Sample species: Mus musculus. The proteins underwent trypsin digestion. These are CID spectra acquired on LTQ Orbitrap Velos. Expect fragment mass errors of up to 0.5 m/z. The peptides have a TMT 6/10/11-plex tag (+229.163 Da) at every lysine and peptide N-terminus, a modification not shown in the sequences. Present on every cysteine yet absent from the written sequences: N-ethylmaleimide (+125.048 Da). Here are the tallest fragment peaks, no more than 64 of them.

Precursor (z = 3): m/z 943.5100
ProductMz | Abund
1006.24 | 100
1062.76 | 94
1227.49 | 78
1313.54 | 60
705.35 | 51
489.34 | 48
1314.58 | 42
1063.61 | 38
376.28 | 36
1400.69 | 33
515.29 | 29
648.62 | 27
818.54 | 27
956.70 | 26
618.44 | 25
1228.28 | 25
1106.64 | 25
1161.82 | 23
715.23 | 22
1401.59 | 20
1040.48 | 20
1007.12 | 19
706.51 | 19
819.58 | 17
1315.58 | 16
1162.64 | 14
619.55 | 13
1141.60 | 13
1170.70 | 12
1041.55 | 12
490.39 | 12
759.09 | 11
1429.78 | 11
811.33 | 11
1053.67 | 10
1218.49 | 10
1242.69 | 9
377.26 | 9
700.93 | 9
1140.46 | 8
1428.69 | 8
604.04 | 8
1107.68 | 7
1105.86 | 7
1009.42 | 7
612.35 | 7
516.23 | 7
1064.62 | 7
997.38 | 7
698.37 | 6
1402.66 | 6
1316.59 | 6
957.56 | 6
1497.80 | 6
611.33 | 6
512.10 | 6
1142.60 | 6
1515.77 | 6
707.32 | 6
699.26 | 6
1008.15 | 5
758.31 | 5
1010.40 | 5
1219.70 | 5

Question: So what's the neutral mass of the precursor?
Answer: By the relation M = (m/z − 1.00728) × 3, M is 2827.508 Da.

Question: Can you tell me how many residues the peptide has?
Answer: Residue count: 22.

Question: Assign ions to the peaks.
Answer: y1+ = 376.28 | y2+ = 489.34 | y3+ = 618.44 | y4+ = 705.35 | y5+ = 818.54 | y11+ = 1428.69 | y11++ = 715.23 | y12+ = 1515.77 | y12++ = 758.31 | b3+ = 515.29 | b4+ = 612.35 | b7+ = 1040.48 | b8+ = 1141.60 | b9+ = 1242.69 | b10+ = 1313.54 | b11+ = 1400.69 | b11++ = 700.93 | b16++ = 956.70 | b17++ = 1006.24 | b18++ = 1062.76 | b20++ = 1170.70 | b21++ = 1227.49 | b18-H2O++ = 1053.67 | b20-H2O++ = 1161.82 | y1+ isotope = 377.26 | y2+ isotope = 490.39 | b3+ isotope = 516.23 | y3+ isotope = 619.55 | y4+ isotope = 706.51 | y5+ isotope = 819.58 | b7+ isotope = 1041.55 | b8+ isotope = 1142.60 | b10+ isotope = 1314.58 | b11+ isotope = 1401.59

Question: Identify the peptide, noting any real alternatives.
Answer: GEVPCTVTTASPLDDAVLSELK - 99%

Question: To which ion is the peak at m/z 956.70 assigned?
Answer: You are looking at b16++ at m/z 956.70, which corresponds to the first 16 residues (GEVPCTVTTASPLDDA), charge 2+.

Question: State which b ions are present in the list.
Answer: b3, b4, b7, b8, b9, b10, b11, b16, b17, b18, b20 and b21.